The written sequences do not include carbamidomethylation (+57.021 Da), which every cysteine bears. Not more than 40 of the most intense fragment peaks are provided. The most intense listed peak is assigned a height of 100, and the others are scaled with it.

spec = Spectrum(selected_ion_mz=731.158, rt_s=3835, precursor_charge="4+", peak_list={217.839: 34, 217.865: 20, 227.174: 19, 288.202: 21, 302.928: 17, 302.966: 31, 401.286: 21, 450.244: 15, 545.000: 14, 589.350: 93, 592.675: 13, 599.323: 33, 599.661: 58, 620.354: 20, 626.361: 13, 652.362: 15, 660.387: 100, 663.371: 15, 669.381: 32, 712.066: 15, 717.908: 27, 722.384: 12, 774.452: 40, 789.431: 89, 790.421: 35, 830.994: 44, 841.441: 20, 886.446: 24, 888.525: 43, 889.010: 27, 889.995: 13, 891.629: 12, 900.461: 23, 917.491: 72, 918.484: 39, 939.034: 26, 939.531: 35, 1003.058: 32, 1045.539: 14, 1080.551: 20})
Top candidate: AVEKRFPHDKLLLLDTQQEAGMLLR
Match confidence: very strong
Modifications: none
Calculated mass: 2920.5957 Da
Share of listed intensity explained: 62%
From protein: Pre-rRNA-processing protein TSR1 homolog (TSR1, Q2NL82)
Peak identities: 227.174 internal LL, 288.202 y(2), 401.286 y(3), 450.244 y(8)-H2O²⁺, 589.350 y(5), 592.675 b(15)³⁺, 626.361 b(16)³⁺, 652.362 b(11)-H2O²⁺, 660.387 y(6), 717.908 b(12)²⁺, 774.452 b(13)²⁺, 789.431 y(7), 830.994 b(14)²⁺, 888.525 b(15)²⁺, 900.461 y(8)-NH3, 917.491 y(8), 939.034 b(16)²⁺, 939.531 b(16)²⁺ 13C, 1003.058 b(17)²⁺, 1045.539 y(9), 1080.551 b(9)

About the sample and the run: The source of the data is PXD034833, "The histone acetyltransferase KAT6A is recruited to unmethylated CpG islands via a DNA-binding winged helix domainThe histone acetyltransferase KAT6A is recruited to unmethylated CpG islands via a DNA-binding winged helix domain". Organism(s): Homo sapiens. Sample details: strain: HEK293; material: cells; extract: FLAG immunoprecipitation. Cleavage enzyme: trypsin. The measurements used Q Exactive HF as the mass spectrometer and HCD for fragmentation.